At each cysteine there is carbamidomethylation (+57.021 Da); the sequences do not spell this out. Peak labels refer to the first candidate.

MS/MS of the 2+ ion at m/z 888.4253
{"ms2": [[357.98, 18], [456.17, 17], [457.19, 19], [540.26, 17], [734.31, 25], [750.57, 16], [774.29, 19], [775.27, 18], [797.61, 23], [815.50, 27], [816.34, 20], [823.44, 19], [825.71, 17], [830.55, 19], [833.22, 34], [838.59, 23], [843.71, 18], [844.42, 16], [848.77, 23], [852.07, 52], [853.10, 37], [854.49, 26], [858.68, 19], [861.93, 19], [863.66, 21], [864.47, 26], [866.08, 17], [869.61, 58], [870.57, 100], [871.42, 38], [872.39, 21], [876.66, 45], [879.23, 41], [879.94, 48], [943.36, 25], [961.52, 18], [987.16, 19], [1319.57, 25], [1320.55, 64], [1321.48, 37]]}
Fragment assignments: {"456.17": "y(4)", "734.31": "y(6)", "833.22": "y(7)", "961.52": "y(8)", "1319.57": "y(11)", "774.29": "y(13)^2", "357.98": "b(3)", "457.19": "b(4)", "943.36": "b(8)", "1320.55": "b(11)", "540.26": "b(5)-18", "879.23": "prec-18^2", "1321.48": "b(11) M+1"}
Possible identities:
- [+42.0106]-ADEVTEKQVYDAHTK (high, 99%)
PTMs: acetylation on the N-terminus | Chemical formula: C76H118N20O29 | Error: -0.7 ppm | Backbone bonds with an ion: 7 of 14 | Taxon: Mus musculus | Order not shown by the fragments: A1-D2, T5-K7, Y10-D11, A12-K15

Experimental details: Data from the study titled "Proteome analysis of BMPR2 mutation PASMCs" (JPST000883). The sample was obtained from Mus musculus. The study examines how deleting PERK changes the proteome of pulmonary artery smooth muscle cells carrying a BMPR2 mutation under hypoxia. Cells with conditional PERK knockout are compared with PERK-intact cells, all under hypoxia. Sample details: material: pulmonary artery smooth muscle cells; treatment: hypoxia. Cleavage enzyme: trypsin. For these measurements the instrument was Orbitrap Fusion ETD. Expect fragment mass errors of up to 0.5 m/z.